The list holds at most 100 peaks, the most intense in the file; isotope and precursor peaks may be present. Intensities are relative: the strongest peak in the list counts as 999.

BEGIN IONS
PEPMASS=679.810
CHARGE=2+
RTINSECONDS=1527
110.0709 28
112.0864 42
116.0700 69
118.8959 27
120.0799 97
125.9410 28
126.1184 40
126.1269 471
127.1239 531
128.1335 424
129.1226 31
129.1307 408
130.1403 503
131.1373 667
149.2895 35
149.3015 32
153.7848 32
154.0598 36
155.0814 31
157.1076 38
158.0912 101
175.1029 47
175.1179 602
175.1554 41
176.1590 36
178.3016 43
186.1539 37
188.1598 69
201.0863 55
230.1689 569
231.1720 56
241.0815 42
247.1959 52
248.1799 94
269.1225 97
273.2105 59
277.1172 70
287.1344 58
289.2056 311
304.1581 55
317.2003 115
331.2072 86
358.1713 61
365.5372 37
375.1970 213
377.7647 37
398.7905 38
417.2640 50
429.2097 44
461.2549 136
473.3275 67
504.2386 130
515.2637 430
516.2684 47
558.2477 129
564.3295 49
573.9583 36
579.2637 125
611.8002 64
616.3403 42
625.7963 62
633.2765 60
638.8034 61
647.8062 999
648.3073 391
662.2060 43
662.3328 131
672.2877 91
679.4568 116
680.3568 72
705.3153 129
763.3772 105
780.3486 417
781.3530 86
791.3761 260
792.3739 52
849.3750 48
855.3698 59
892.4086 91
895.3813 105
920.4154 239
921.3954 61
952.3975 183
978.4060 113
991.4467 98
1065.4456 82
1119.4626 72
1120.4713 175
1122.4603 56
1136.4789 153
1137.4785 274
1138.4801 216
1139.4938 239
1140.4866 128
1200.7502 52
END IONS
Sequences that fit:
  [TMT6plex]-SM[Oxidation]DFEEAER [99%]
Modifications: a TMT 6/10/11-plex tag on the N-terminus and oxidation on M2
Molecular formula: C53[13C]4H88N13[15N]O22S
Calculated mass: 1357.6023 Da
Bond coverage: 8 of 8
Order taken from the database: none
Fragment assignments:
175.1179  y1 +R
304.1581  y2 +E
375.1970  y3 +A
504.2386  y4 +E
633.2765  y5 +E
780.3486  y6 +F
895.3813  y7 +D
317.2003  b1 +[TMT6plex]-S
579.2637  b3 +M[Oxidation]D
855.3698  b5 +FE
157.1076  y1-H2O
158.0912  y1-NH3
287.1344  y2-NH3
358.1713  y3-NH3
978.4060  y8-CH4SO
515.2637  b3-CH4SO
662.3328  b4-CH4SO
791.3761  b5-CH4SO
920.4154  b6-CH4SO
991.4467  b7-CH4SO
289.2056  a1
647.8062  precursor-CH4SO++
112.0864  imm R-NH3
120.0799  imm F
230.1689  tag ion
126.1184  tag reporter
126.1269  tag reporter
127.1239  tag reporter
128.1335  tag reporter
129.1307  tag reporter
130.1403  tag reporter
131.1373  tag reporter
231.1720  tag ion M+1
516.2684  b3-CH4SO M+1
648.3073  precursor-CH4SO++ M+1
781.3530  y6 M+1
792.3739  b5-CH4SO M+1

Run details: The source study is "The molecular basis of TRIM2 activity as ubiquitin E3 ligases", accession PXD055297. The study covers Homo sapiens and Mus musculus. Sample details: method: TMT isobaric labelling, high pH reversed-phase fractionation, nanoLC-MS/MS DDA; fraction: fraction 3. Enzyme used for proteolysis: trypsin. The spectra were recorded with HCD fragmentation.